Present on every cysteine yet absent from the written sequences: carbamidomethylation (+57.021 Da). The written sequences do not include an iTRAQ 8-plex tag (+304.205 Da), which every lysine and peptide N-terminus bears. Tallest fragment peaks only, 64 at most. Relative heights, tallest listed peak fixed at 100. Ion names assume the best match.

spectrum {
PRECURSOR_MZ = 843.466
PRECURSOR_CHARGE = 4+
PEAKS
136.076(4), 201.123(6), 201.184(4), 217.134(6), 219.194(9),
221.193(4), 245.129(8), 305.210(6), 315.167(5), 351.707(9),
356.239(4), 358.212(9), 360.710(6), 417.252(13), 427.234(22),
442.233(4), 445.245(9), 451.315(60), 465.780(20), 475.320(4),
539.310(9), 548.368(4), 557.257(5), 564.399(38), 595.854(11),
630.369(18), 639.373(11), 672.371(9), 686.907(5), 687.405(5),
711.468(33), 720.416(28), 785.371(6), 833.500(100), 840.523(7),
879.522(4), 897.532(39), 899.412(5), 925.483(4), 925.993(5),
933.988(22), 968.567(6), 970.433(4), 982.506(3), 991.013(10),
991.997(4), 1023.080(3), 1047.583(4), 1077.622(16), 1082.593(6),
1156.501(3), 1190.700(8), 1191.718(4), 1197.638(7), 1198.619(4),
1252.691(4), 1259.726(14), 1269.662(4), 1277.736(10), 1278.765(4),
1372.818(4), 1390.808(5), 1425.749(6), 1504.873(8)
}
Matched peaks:
mz,ion
451.315,y_1
564.399,y_2
711.468,y_3
356.239,y_3^2+
897.532,y_5
968.567,y_6
1197.638,y_8
1425.749,y_10
933.988,y_15^2+
991.013,y_16^2+
1269.662,y_21^2+
475.320,b_2
720.416,b_5
833.500,b_6
1077.622,b_8
1190.700,b_9
1277.736,b_10
1390.808,b_11
1504.873,b_12
879.522,y_5-18
925.483,y_15-17^2+
982.506,y_16-17^2+
1259.726,b_10-18
1372.818,b_11-18
201.123,internal-LS
217.134,internal-PF-28
245.129,internal-PF
315.167,internal-SIN
358.212,internal-LPF
445.245,internal-PFLS
557.257,internal-PTSGVD
672.371,internal-PFLSIN
305.210,whole tag
925.993,y_15-17^2+ 13C
Interpretation: AVSSALPFLSINPTSGVDLDNAGEFLK
Estimated confidence: firm, 99%
Mods: only the fixed ones
Bonds covered: 15 of 26
Neutral mass: 3369.835 Da

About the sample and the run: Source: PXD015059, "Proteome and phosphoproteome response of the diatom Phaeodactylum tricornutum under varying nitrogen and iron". Organism(s): Phaeodactylum tricornutum. The sample: material: cells. Cleaved with trypsin. Measurements were performed with LTQ Orbitrap Velos as the instrument.